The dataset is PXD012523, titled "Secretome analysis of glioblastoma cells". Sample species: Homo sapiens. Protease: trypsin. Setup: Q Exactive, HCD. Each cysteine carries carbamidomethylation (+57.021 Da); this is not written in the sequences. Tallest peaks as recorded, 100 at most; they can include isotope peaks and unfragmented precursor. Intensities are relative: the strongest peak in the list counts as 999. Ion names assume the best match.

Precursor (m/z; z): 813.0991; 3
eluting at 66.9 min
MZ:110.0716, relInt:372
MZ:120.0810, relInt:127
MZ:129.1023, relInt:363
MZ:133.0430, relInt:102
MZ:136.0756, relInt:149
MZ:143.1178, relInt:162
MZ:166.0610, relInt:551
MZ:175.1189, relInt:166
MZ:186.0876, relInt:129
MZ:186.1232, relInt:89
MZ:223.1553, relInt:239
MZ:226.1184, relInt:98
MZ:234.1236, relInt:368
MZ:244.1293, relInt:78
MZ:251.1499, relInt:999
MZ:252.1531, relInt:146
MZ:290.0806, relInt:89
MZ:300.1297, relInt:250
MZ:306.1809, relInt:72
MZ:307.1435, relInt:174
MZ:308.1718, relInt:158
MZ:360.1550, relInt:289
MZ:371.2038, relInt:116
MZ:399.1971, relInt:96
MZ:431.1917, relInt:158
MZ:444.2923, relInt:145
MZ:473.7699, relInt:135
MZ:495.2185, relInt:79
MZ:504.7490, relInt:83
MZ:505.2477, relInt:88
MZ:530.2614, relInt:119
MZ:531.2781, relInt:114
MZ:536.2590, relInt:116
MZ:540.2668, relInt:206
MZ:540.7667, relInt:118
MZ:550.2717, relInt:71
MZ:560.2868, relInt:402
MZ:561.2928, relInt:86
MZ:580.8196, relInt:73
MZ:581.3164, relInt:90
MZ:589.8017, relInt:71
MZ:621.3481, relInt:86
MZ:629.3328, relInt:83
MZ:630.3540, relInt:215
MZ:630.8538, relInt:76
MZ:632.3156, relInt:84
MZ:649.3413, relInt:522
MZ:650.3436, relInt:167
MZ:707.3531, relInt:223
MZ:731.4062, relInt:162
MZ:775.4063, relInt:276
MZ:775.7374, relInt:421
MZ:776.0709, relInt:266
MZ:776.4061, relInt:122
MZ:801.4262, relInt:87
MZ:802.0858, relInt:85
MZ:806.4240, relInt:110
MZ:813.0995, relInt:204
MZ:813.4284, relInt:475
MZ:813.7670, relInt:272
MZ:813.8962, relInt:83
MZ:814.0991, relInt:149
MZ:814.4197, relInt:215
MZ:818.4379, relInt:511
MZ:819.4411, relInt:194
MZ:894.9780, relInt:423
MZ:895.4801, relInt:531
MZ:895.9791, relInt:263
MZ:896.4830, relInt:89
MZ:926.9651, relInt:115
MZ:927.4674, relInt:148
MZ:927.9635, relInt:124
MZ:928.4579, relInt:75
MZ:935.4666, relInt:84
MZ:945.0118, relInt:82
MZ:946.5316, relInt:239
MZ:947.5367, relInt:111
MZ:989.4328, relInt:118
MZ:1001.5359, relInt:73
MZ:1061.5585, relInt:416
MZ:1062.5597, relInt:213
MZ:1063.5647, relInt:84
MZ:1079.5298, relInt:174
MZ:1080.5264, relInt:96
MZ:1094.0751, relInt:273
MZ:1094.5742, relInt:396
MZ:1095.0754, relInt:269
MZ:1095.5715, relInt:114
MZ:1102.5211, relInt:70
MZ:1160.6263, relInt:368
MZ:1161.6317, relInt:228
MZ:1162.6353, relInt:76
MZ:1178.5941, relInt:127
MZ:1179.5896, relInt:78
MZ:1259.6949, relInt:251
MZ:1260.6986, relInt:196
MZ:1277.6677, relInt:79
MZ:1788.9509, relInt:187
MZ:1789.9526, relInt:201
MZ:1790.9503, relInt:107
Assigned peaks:
175.1189: y1
444.2923: y4
630.3540: y6
731.4062: y7
818.4379: y8
946.5316: y9
473.7699: y9^2
1061.5585: y10
531.2781: y10^2
1160.6263: y11
580.8196: y11^2
1259.6949: y12
1788.9509: y17
894.9780: y17^2
1001.5359: y19^2
1094.0751: y21^2
775.4063: y22^3
251.1499: b2
308.1718: b3
550.2717: b5
649.3413: b6
504.7490: b9^2
1079.5298: b10
540.2668: b10^2
1178.5941: b11
589.8017: b11^2
1277.6677: b12
621.3481: y12-18^2
632.3156: b6-17
801.4262: b15-18^2
223.1553: a2
813.0995: precursor^3
186.0876: internal-GQ
244.1293: internal-DK
300.1297: internal-GQN
360.1550: internal-PFD
399.1971: internal-GQNV
431.1917: internal-PFDA
530.2614: internal-PFDAV
629.3328: internal-PFDAVV
110.0716: H immonium
120.0810: F immonium
252.1531: b2+i
505.2477: b9^2+i
540.7667: b10^2+i
581.3164: y11^2+i
650.3436: b6+i
775.7374: y22^3+i
776.0709: y22^3+2i
776.4061: y22^3+3i
813.4284: precursor^3+i
813.7670: precursor^3+2i
814.0991: precursor^3+3i
819.4411: y8+i
895.4801: y17^2+i
895.9791: y17^2+2i
896.4830: y17^2+3i
947.5367: y9+i
1062.5597: y10+i
1063.5647: y10+2i
1080.5264: b10+i
1094.5742: y21^2+i
1095.0754: y21^2+2i
1095.5715: y21^2+3i
1161.6317: y11+i
1162.6353: y11+2i
1179.5896: b11+i
1260.6986: y12+i
1789.9526: y17+i
1790.9503: y17+2i
Assignment: IHGQNVPFDAVVVDKSTGEGVIR
Conf.: confident, 99%
Monoisotopic mass: 2436.2761 Da | Mass error: -0.3 ppm | Intensity explained: 76% | Cleavages seen: 17 of 22 | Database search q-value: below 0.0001 | From protein: Calsyntenin-1 (CLSTN1, O94985) | Protein positions: 89-111 | Protein's organism: Homo sapiens | Measured neutral mass: 2436.275 Da | Order not fixed by the main ion series: P7-D9, G18-E19, G20-I22